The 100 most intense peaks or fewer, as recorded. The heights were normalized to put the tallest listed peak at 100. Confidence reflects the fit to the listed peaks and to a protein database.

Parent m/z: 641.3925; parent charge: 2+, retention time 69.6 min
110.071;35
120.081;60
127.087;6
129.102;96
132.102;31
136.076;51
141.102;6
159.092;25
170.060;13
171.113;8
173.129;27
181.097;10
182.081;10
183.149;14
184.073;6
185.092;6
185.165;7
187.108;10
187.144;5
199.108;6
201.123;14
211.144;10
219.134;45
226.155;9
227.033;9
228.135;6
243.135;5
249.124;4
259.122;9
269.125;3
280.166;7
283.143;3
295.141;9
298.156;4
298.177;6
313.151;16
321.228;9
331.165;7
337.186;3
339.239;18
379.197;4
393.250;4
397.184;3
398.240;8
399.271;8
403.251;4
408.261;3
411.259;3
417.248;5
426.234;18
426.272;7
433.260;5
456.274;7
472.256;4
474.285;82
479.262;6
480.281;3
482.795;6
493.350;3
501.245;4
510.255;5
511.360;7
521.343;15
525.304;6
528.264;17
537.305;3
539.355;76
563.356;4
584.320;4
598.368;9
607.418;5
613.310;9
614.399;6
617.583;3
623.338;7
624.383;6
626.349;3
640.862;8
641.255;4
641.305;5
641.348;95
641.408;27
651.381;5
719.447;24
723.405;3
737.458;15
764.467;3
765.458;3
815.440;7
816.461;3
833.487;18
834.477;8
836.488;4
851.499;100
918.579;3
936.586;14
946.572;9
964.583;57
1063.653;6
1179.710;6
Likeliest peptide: KPISIPTNLVSL
Assignment confidence: 99%
Elemental formula: C59H104N14O17
Calculated monoisotopic mass: 1280.7704 Da
Error: +0.0 ppm
Share of listed intensity explained: 50%
Protein's organism: Homo sapiens
Explained peaks: {"132.102": "y1", "171.113": "PT-CO internal", "181.097": "PT-H2O internal", "183.149": "PI-CO internal", "187.108": "VS internal", "199.108": "PT internal", "201.123": "y2-H2O", "211.144": "PI internal", "219.134": "y2", "226.155": "b2", "228.135": "NL internal", "280.166": "PIS-H2O internal", "295.141": "PTN-H2O internal", "298.177": "PIS internal", "313.151": "PTN internal", "321.228": "b3-H2O", "339.239": "b3", "408.261": "b4-H2O", "411.259": "PISI internal", "417.248": "b8-H2O++", "426.234": "IPTN internal", "426.272": "b4", "474.285": "b9-NH3++", "482.795": "b9++", "511.360": "a5", "521.343": "b5-H2O", "525.304": "PTNLV internal", "539.355": "b5", "719.447": "b7-H2O", "737.458": "b7", "833.487": "b8-H2O", "834.477": "b8-NH3", "851.499": "b8", "936.586": "a9", "946.572": "b9-H2O", "964.583": "b9", "1063.653": "b10"}

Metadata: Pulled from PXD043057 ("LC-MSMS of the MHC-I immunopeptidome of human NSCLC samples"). The sample comes from Homo sapiens. Experimental condition: material: lung tumor tissue; clinical group: non-small cell lung carcinoma; extract: MHC class I immunoprecipitation (W6/32), eluted peptides. Enzyme: none (no digestion step). MS used: orbitrap.